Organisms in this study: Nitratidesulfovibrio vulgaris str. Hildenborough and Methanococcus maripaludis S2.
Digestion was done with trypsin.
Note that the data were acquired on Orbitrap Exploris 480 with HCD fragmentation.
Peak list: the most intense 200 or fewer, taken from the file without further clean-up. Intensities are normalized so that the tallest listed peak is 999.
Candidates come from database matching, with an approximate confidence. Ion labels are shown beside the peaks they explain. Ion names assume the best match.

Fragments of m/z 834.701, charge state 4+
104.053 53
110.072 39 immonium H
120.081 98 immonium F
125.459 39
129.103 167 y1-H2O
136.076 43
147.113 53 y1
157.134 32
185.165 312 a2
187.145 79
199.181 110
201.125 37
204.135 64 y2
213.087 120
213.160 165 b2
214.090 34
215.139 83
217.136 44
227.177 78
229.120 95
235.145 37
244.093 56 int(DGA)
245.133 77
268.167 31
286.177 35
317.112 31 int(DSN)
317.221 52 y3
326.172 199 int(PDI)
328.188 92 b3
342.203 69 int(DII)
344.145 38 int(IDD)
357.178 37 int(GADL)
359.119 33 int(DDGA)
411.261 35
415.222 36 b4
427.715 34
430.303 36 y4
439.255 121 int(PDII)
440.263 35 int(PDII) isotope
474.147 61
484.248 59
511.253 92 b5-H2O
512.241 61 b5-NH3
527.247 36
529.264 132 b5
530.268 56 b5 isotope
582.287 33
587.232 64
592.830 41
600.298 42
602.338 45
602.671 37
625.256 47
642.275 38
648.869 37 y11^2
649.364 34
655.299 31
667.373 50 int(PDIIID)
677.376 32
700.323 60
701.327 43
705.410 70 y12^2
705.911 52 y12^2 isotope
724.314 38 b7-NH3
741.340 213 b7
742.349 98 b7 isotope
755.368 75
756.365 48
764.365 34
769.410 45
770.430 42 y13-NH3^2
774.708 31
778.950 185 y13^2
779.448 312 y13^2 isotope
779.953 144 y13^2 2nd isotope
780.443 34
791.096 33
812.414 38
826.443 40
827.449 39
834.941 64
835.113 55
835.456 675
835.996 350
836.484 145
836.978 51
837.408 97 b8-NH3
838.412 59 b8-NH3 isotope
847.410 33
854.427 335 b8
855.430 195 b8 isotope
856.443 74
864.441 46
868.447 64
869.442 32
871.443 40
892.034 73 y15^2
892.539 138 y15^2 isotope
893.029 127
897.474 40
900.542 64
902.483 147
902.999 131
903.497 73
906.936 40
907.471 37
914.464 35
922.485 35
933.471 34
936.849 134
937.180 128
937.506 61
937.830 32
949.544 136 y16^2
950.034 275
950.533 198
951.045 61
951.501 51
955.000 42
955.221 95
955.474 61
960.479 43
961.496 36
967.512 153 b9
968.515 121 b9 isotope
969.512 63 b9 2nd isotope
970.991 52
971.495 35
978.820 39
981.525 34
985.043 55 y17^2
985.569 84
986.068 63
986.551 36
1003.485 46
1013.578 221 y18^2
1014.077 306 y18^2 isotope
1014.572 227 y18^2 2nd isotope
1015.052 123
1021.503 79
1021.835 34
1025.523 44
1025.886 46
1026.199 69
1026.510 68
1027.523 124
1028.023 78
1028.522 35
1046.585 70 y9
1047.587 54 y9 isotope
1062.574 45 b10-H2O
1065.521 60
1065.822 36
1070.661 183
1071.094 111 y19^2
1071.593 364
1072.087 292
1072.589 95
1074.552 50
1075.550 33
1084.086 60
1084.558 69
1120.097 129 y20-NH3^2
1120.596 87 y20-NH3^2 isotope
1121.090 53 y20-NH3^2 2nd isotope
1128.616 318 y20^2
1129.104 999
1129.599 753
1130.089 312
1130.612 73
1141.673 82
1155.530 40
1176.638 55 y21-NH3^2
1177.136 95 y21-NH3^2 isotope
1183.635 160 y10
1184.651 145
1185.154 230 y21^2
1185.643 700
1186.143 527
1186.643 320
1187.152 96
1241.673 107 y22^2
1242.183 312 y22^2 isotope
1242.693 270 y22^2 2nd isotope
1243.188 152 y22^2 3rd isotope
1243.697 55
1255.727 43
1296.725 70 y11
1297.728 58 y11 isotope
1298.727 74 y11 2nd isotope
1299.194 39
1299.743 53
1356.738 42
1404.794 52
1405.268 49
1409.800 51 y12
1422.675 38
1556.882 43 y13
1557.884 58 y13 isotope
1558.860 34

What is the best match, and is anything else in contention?
1. VLDSNPDIIIDDGADLIFLIHTERTELIGK: 0.99

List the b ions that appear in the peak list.
b2, b3, b4, b5, b7, b8 and b9.

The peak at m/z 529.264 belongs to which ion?
That peak, m/z 529.264, is b5: the first 5 residues (VLDSN), charge 1+.